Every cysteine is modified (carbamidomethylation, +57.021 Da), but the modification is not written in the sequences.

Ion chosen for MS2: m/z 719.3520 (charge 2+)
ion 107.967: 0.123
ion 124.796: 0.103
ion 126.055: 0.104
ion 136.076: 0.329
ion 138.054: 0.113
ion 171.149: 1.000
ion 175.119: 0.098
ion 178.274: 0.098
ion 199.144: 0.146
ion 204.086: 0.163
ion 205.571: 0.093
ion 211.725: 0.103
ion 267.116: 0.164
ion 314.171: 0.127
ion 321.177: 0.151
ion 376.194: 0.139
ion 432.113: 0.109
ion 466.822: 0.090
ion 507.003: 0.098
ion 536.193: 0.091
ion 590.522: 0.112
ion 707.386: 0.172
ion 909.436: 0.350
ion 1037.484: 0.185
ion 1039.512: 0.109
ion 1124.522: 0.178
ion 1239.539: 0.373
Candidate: VVDSGASDFAISNR [99%]
Modifications: none; Elemental formula: C60H96N18O23; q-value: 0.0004; Neutral mass: 1436.689 Da; Stretches of unproven order: G5-A6, S7-D8, F9-I11, S12-N13
Assigned peaks: 171.149 a2; 175.119 y1; 199.144 b2; 314.171 b3; 376.194 y3; 707.386 y6; 909.436 y8; 1037.484 y10; 1124.522 y11; 1239.539 y12

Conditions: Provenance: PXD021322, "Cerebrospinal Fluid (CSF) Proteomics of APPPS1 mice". Source species: Mus musculus. The study explores proteome changes in the cerebrospinal fluid of APPPS1 transgenic mice, a model of β-amyloidosis, across age and disease. The aim is to relate cerebrospinal fluid protein changes to disease-state microglia signatures. Conditions of this sample: material: cerebrospinal fluid; time: adult. Proteins were proteolysed with trypsin. Run on Q Exactive, fragmented with HCD.